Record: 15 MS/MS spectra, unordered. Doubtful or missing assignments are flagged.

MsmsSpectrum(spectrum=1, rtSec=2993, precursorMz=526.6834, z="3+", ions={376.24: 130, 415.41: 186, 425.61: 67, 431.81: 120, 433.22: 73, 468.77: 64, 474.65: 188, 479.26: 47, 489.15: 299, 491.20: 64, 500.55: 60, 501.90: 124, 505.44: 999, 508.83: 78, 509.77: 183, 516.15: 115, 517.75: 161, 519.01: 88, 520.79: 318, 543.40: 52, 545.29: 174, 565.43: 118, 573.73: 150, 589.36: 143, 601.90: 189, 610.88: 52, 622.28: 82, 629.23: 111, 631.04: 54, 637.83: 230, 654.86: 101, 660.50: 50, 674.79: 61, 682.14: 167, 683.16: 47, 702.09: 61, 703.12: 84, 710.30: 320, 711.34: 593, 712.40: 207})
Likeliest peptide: [+229.1629]-K[+229.1629]FQNLIK[+229.1629]
ID confidence: 0.90
Mods: a TMT 6/10/11-plex tag on the N-terminus, a TMT 6/10/11-plex tag on K1 and a TMT 6/10/11-plex tag on K7; Explained intensity: 19%; Backbone bonds with an ion: 3 of 6; Taxon: Mus musculus
Annotation: 520.79 prec-H2O^3+, 489.15 b4^2+ or y2, 601.90 b6^2+, 545.29 b5^2+, 376.24 y1, 431.81 b3^2+

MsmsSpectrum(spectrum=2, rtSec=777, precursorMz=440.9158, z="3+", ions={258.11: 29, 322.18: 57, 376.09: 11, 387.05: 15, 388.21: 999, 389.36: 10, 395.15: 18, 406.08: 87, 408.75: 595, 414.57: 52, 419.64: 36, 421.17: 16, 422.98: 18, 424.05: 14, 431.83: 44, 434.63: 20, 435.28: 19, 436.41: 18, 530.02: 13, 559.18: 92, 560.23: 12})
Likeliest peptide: [+229.1629]-RFVAGGGANSR
ID confidence: 0.90
Mods: a TMT 6/10/11-plex tag on the N-terminus; Explained intensity: 0%; Backbone bonds with an ion: 0 of 10; Taxon: Mus musculus
Annotation: no assignments

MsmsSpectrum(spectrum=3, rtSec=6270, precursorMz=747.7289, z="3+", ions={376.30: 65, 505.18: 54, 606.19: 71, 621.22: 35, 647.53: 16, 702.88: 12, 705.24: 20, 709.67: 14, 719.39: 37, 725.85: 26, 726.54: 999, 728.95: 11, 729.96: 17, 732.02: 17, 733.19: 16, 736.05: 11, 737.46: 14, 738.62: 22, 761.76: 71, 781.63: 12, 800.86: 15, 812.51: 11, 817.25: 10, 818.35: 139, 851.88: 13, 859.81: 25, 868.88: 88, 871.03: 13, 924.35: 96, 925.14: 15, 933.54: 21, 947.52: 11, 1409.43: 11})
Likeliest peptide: [+229.1629]-IIDGDGTDMFDIITEK[+229.1629]
ID confidence: 0.90
Mods: a TMT 6/10/11-plex tag on the N-terminus and a TMT 6/10/11-plex tag on K16; Explained intensity: 33%; Backbone bonds with an ion: 4 of 15; Taxon: Mus musculus
Annotation: 818.35 b13^2+, 924.35 b15-H2O^2+, 868.88 b14^2+, 761.76 b12^2+, 606.19 y3, 376.30 y1, 505.18 y2, 719.39 y4, 859.81 b14-H2O^2+, 933.54 b15^2+

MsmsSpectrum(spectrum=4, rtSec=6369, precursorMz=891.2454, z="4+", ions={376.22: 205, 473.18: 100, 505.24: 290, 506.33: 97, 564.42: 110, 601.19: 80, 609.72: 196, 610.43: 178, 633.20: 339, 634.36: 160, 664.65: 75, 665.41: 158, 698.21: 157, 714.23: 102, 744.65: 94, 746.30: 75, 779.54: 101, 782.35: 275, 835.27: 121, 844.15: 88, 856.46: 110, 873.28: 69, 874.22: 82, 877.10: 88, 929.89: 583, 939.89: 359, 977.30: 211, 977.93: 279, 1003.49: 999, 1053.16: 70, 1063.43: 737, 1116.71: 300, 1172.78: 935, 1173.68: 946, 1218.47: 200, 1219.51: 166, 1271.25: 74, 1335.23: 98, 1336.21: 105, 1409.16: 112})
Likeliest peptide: [+229.1629]-LGWSPK[+229.1629]PGGDFGTVFPEIPVEFLQEK[+229.1629]
ID confidence: 0.90
Mods: a TMT 6/10/11-plex tag on the N-terminus, a TMT 6/10/11-plex tag on K6 and a TMT 6/10/11-plex tag on K26; Explained intensity: 47%; Backbone bonds with an ion: 9 of 25; Taxon: Mus musculus
Annotation: 1003.49 b15^2+, 1172.78 b18^2+, 929.89 b14^2+, 633.20 y3, 505.24 y2, 376.22 y1, 1218.47 y8 or y20^2+, 609.72 y8^2+, 634.36 y3 isotope, 1409.16 b22^2+, 564.42 b6^2+, 779.54 y11^2+, 1335.23 b21^2+, 506.33 y2 isotope, 746.30 y4

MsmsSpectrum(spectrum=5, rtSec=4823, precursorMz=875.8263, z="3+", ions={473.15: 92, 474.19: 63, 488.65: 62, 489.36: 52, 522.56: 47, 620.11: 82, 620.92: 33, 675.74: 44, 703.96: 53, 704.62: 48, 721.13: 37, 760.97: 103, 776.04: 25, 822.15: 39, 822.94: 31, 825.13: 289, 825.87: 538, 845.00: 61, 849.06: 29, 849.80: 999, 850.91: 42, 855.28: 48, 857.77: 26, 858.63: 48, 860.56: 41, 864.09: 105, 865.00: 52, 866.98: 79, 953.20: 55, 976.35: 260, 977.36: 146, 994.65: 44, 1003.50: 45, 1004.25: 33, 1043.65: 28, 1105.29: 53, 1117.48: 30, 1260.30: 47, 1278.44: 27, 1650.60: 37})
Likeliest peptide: [+229.1629]-VAHLVDSNTLAGLEPGTTPFK[+229.1629]
ID confidence: 0.90
Mods: a TMT 6/10/11-plex tag on the N-terminus and a TMT 6/10/11-plex tag on K21; Explained intensity: 39%; Backbone bonds with an ion: 6 of 20; Taxon: Mus musculus
Annotation: 825.87 b14^2+, 976.35 y7, 977.36 y7 isotope, 864.09 b6, 760.97 b13^2+, 620.11 y3, 488.65 y7^2+, 1105.29 y8, 865.00 b6 isotope, 1003.50 b18^2+, 675.74 b11^2+, 822.15 y5, 620.92 y3 isotope

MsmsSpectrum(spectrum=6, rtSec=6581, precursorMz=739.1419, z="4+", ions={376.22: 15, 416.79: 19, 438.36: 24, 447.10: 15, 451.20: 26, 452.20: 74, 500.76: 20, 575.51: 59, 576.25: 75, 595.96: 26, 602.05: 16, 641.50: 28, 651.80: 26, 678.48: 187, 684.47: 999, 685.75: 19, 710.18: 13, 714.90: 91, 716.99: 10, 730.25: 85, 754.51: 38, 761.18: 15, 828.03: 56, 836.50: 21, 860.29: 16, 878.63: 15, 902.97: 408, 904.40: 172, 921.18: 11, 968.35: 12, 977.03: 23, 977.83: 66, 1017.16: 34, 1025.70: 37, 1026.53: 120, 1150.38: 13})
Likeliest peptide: [+229.1629]-FDWGPAPPTTFK[+229.1629]PNS[+79.9663]PDLAK[+229.1629]
ID confidence: 0.90
Mods: a TMT 6/10/11-plex tag on the N-terminus, a TMT 6/10/11-plex tag on K12, phosphorylation on S15 and a TMT 6/10/11-plex tag on K20; Explained intensity: 64%; Backbone bonds with an ion: 4 of 19; Taxon: Mus musculus
Annotation: 684.47 y14^3+, 902.97 b12^2+, 678.48 b3, 1026.53 y14^2+, 828.03 y10^2+, 1017.16 y14-H2O^2+, 641.50 b10-H2O^2+, 977.03 y14-H3PO4^2+

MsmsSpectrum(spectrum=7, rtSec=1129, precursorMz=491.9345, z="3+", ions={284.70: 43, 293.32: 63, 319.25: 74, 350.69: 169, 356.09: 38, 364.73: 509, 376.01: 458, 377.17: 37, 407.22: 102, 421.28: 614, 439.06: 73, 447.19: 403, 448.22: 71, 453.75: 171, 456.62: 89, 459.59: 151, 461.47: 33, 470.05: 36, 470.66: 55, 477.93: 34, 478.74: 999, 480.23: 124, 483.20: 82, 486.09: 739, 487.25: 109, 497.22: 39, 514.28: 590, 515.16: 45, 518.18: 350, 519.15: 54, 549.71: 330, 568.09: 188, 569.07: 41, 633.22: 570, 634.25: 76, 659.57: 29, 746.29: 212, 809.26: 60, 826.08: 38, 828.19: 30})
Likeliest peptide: [+229.1629]-SNHC[+57.0215]LDAAK[+229.1629]
ID confidence: 0.99
Mods: a TMT 6/10/11-plex tag on the N-terminus, carbamidomethylation on C4 and a TMT 6/10/11-plex tag on K9; Explained intensity: 81%; Backbone bonds with an ion: 6 of 8; Taxon: Mus musculus
Annotation: 478.74 b6^2+, 486.09 prec-H2O^3+, 421.28 b5^2+, 514.28 b7^2+, 633.22 y4, 364.73 b4^2+, 376.01 y1, 447.19 y2, 518.18 y3, 549.71 b8^2+, 746.29 y5, 568.09 b3, 453.75 y6^2+, 634.25 y4 isotope, 448.22 y2 isotope, 519.15 y3 isotope, 284.70 b3^2+, 569.07 b3 isotope, 377.17 y1 isotope

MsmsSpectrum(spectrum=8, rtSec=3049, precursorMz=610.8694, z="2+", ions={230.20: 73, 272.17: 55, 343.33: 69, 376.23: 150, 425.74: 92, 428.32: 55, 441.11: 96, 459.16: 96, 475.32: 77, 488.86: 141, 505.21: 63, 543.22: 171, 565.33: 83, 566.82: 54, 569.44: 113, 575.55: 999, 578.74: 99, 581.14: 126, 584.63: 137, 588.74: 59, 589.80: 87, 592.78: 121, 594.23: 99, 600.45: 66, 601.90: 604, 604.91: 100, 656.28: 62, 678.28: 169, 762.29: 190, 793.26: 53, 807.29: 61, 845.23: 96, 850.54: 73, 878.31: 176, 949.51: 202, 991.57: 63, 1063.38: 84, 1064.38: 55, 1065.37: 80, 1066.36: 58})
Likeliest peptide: [+229.1629]-LAEIHGVPR
ID confidence: 0.99
Mods: a TMT 6/10/11-plex tag on the N-terminus; Explained intensity: 37%; Backbone bonds with an ion: 7 of 8; Taxon: Mus musculus
Annotation: 601.90 prec-H2O^2+, 949.51 b7, 878.31 y8, 543.22 b3, 678.28 y6, 425.74 b6^2+, 565.33 y5, 475.32 b7^2+, 850.54 b6, 343.33 b1, 656.28 b4, 807.29 y7, 272.17 y2, 793.26 b5

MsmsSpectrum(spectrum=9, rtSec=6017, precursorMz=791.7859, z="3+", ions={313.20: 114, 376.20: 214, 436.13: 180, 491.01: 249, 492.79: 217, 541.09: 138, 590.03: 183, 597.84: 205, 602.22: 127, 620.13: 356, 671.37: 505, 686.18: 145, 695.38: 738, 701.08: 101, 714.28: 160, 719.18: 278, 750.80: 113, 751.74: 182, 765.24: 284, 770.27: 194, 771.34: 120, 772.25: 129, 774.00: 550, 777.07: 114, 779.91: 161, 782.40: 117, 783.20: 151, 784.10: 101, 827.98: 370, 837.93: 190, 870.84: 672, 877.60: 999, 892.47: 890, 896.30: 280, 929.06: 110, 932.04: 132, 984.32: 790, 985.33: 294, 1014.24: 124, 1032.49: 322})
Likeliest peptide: [+229.1629]-SVVQEVLPLFGQQVEDK[+229.1629]
ID confidence: 0.99
Mods: a TMT 6/10/11-plex tag on the N-terminus and a TMT 6/10/11-plex tag on K17; Explained intensity: 54%; Backbone bonds with an ion: 10 of 16; Taxon: Mus musculus
Annotation: 877.60 b14^2+, 984.32 b7, 695.38 y10^2+, 671.37 b10^2+, 827.98 b13^2+, 620.13 y3, 1032.49 y7, 985.33 b7 isotope, 719.18 y4, 491.01 y2, 376.20 y1, 597.84 b9^2+, 590.03 y8^2+, 751.74 y11^2+, 541.09 b8^2+, 772.25 b5, 602.22 y3-H2O

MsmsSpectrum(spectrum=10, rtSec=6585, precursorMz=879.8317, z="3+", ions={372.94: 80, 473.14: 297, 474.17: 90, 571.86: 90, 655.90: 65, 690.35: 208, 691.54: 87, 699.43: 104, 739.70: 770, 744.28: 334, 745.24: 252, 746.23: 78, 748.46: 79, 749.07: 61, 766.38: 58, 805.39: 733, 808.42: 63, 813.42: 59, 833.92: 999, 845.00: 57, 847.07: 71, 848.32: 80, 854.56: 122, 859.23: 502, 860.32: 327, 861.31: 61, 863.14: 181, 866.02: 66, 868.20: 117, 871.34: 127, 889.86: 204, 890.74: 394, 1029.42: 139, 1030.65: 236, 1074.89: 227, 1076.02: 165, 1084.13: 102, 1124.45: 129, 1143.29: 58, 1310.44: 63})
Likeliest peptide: [+229.1629]-FILLDSYDLSVLGIDPSSPK[+229.1629]
ID confidence: 0.90
Mods: a TMT 6/10/11-plex tag on the N-terminus and a TMT 6/10/11-plex tag on K20; Explained intensity: 63%; Backbone bonds with an ion: 7 of 19; Taxon: Mus musculus
Annotation: 833.92 b13^2+, 739.70 b11-H2O^2+, 805.39 b12^2+, 859.23 y6, 744.28 y5, 473.14 y2, 1030.65 b17-H2O^2+, 1074.89 y18^2+, 889.86 b14^2+, 1029.42 y8, 1124.45 y9-H2O, 571.86 y9^2+, 474.17 y2 isotope, 372.94 y5^2+, 748.46 b11^2+, 813.42 b5-H2O

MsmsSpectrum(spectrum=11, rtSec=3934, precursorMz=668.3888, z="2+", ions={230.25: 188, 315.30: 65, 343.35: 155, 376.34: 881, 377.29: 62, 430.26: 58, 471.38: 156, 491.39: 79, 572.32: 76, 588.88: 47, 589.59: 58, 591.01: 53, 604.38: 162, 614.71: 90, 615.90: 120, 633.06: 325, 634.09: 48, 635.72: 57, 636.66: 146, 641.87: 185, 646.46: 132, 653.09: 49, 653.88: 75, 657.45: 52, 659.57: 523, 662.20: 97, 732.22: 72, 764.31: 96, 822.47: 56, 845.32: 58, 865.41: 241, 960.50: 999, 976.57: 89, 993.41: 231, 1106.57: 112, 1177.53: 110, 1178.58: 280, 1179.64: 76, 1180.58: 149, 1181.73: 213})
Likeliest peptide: [+229.1629]-LQTC[+57.0215]LDK[+229.1629]
ID confidence: 0.99
Mods: a TMT 6/10/11-plex tag on the N-terminus, carbamidomethylation on C4 and a TMT 6/10/11-plex tag on K7; Explained intensity: 59%; Backbone bonds with an ion: 6 of 6; Taxon: Mus musculus
Annotation: 960.50 b6, 376.34 y1, 659.57 prec-H2O^2+, 865.41 y5, 993.41 y6, 604.38 y3, 471.38 b2, 343.35 b1, 764.31 y4, 976.57 y6-NH3, 491.39 y2, 572.32 b3, 732.22 b4, 315.30 a1, 377.29 y1 isotope, 845.32 b5

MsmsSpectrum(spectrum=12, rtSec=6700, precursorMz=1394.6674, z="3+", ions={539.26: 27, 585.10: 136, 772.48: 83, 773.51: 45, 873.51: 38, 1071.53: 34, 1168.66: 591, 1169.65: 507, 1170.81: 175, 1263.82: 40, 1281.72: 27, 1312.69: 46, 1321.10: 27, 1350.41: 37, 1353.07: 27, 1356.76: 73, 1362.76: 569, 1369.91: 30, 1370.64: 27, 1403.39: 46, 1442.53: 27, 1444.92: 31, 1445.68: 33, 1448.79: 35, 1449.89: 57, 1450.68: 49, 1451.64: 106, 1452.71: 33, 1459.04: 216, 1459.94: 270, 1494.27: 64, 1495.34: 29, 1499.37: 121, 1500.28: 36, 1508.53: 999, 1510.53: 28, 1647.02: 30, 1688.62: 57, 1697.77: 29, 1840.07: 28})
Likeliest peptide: [+229.1629]-GHDLS[+79.9663]PLASDILTNTSGSMDEGDDYLPPTTPAVEK[+229.1629]
ID confidence: 0.20
Alternatives: [+229.1629]-GHDLSPLASDILTNTS[+79.9663]GSMDEGDDYLPPTTPAVEK[+229.1629] (0.10); [+229.1629]-GHDLSPLASDILTNTSGS[+79.9663]MDEGDDYLPPTTPAVEK[+229.1629] (0.10); [+229.1629]-GHDLSPLASDILT[+79.9663]NTSGSMDEGDDYLPPTTPAVEK[+229.1629] (0.05)
The site of the modification is ambiguous.
Annotation for the leading candidate: 1168.66 y9, 1459.04 b26-H3PO4^2+, 585.10 y9^2+, 772.48 y5, 773.51 y5 isotope, 1263.82 y10-H2O, 873.51 y6, 1071.53 y8, 1444.92 y11, 1369.91 b24^2+, 1321.10 b24-H3PO4^2+, 1281.72 y10, 539.26 b3

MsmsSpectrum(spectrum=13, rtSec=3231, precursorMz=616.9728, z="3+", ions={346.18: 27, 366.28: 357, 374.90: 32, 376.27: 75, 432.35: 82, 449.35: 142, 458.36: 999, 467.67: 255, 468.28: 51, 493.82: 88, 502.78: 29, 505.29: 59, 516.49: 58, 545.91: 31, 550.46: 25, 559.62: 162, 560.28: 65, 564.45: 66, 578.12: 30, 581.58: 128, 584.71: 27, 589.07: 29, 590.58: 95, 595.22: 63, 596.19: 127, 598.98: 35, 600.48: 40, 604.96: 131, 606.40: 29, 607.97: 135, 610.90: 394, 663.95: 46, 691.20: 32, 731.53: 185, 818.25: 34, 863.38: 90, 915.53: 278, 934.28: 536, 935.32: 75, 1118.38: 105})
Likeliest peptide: [+229.1629]-DSGAMGDAPSPEEK[+229.1629]
ID confidence: 0.99
Mods: a TMT 6/10/11-plex tag on the N-terminus and a TMT 6/10/11-plex tag on K14; Explained intensity: 74%; Backbone bonds with an ion: 7 of 13; Taxon: Mus musculus
Annotation: 458.36 y6^2+, 934.28 b8, 610.90 prec-H2O^3+, 366.28 y4^2+, 915.53 y6, 467.67 b8^2+, 731.53 y4, 559.62 b10^2+, 1118.38 b10, 863.38 b7, 493.82 y7^2+, 432.35 b7^2+ or b2, 935.32 b8 isotope, 376.27 y1, 560.28 b4, 505.29 y2, 663.95 b12-H2O^2+, 691.20 b5

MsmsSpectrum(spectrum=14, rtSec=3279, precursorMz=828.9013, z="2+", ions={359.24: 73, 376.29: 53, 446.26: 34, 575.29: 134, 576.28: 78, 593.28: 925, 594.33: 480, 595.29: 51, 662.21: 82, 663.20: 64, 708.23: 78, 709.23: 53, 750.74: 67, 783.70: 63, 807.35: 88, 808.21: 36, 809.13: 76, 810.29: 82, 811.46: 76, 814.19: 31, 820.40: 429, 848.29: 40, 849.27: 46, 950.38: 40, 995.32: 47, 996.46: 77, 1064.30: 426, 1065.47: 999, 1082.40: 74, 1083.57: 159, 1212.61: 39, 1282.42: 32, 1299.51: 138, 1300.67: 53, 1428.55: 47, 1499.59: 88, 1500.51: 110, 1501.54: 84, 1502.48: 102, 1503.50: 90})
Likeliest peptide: [+229.1629]-ESESWTDGC[+57.0215]K[+229.1629]
ID confidence: 0.99
Mods: a TMT 6/10/11-plex tag on the N-terminus, carbamidomethylation on C9 and a TMT 6/10/11-plex tag on K10; Explained intensity: 60%; Backbone bonds with an ion: 7 of 9; Taxon: Mus musculus
Annotation: 1065.47 y7-NH3, 593.28 y3, 594.33 y3 isotope, 1064.30 b7, 575.29 b3 or y3-H2O, 662.21 b4, 708.23 y4, 809.13 y5, 1082.40 y7, 376.29 y1, 995.32 y6, 848.29 b5, 446.26 b2

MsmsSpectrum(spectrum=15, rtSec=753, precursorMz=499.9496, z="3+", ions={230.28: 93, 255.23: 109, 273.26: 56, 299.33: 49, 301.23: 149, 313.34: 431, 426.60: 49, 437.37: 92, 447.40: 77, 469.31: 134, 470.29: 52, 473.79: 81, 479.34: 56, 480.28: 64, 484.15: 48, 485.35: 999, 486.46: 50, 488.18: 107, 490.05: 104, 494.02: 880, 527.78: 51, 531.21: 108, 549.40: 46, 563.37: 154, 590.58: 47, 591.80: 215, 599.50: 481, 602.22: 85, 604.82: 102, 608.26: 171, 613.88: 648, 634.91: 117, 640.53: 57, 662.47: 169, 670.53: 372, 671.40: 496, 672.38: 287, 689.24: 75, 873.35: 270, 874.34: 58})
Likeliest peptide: [+229.1629]-APARPSSASATPR
ID confidence: 0.99
Mods: a TMT 6/10/11-plex tag on the N-terminus; Explained intensity: 55%; Backbone bonds with an ion: 10 of 12; Taxon: Mus musculus
Annotation: 494.02 prec-H2O^3+, 613.88 b11^2+, 599.50 y12^2+, 313.34 b4^2+, 873.35 y9, 608.26 b4-NH3, 662.47 b12^2+, 563.37 b10^2+, 301.23 b1, 469.31 b3, 531.21 y5, 604.82 b11-H2O^2+, 437.37 y9^2+, 602.22 y6, 689.24 y7, 874.34 y9 isotope, 273.26 a1, 470.29 b3 isotope, 527.78 b9^2+, 484.15 b8^2+

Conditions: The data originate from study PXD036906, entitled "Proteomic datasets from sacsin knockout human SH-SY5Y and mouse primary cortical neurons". Material from Mus musculus was analysed. The protease used was trypsin. Fragmentation was done with CID. Fragment masses are of low resolution, good to about 0.5 m/z.